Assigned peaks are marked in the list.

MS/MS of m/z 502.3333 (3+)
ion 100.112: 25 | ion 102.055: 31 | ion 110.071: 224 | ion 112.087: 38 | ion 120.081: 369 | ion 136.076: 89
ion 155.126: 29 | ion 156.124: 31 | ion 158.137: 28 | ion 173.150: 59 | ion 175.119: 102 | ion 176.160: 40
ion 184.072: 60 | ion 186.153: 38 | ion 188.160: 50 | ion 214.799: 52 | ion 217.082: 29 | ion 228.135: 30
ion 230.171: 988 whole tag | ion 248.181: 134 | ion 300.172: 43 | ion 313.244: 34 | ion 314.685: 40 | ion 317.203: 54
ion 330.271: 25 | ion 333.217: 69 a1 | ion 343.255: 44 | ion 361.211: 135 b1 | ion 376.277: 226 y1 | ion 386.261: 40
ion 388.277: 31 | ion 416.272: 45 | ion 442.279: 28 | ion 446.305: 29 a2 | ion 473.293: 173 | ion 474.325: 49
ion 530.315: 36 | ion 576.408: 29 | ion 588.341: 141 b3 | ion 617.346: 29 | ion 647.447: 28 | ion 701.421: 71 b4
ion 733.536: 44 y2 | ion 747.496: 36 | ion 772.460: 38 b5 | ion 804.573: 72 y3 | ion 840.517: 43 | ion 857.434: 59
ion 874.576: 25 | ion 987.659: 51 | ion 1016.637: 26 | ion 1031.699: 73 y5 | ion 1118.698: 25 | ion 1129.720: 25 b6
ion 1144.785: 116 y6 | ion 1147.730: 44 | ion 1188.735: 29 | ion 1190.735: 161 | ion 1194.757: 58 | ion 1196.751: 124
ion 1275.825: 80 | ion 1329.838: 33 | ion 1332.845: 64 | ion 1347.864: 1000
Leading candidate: [+229.1629]-MLNIAK[+229.1629]K[+229.1629]
P(correct): 99%
Formula: C60[13C]12H128N13[15N]3O15S | Bonds covered: 6 of 6 | Protein match: Patatin-like phospholipase domain-containing protein 6 (PNPLA6, Q8IY17) | Residues: 141-147 | Precursor neutral mass: 1503.978 Da

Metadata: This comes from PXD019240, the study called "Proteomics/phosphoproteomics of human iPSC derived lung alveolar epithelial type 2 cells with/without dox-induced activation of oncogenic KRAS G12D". organism=Homo sapiens. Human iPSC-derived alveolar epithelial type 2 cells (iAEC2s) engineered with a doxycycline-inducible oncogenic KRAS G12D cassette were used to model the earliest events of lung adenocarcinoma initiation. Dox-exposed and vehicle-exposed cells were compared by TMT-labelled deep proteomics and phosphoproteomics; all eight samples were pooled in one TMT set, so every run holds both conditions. The protein sample was treated with trypsin for digestion. Run on Q Exactive HF-X. Fragment m/z values are singly charged equivalents where a charge could be assigned, and as recorded otherwise.